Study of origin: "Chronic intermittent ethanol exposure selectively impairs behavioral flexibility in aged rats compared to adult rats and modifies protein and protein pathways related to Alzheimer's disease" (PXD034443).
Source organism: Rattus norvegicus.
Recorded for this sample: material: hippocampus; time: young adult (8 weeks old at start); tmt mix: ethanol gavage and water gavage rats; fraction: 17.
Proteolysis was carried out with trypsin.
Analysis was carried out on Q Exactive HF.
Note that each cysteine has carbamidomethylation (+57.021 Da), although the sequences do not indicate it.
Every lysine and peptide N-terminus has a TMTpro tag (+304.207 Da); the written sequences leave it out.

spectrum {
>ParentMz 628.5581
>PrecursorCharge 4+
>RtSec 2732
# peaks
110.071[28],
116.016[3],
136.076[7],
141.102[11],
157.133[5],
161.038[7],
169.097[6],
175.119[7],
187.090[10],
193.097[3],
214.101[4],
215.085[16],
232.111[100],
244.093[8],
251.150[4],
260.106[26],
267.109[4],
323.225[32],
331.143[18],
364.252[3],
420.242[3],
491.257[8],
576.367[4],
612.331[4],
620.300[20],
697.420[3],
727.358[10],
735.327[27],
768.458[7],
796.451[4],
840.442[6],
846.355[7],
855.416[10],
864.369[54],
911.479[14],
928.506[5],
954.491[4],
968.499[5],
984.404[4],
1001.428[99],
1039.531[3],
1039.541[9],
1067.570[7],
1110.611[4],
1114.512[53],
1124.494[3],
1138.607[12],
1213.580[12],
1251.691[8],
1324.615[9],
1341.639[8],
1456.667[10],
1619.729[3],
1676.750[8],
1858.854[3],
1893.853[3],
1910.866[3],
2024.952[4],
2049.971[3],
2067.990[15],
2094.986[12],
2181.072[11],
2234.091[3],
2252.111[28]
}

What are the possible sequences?
CVALSGYDQVLHEDETTNR
ID confidence: 99%

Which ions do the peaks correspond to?
ion	m/z
H immonium	110.071
Y immonium	136.076
y1	175.119
internal-DQ	244.093
internal-LH	251.150
internal-HE	267.109
y4	491.257
y5	620.300
y6	735.327
y7-18	846.355
y7	864.369
y8-17	984.404
y8	1001.428
y9	1114.512
y10	1213.580
y11-17	1324.615
y11	1341.639
y12	1456.667
y13	1619.729
y14	1676.750
y16-18	1858.854

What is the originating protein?
Guanine nucleotide-binding protein G(o) subunit alpha (Gnao1, P59215), residues 225 to 243.

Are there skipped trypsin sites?
There are none.

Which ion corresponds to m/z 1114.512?
m/z 1114.512 = y9; the last 9 residues (LHEDETTNR), charge 1+.

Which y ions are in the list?
y1, y4, y5, y6, y7, y8, y9, y10, y11, y12, y13 and y14.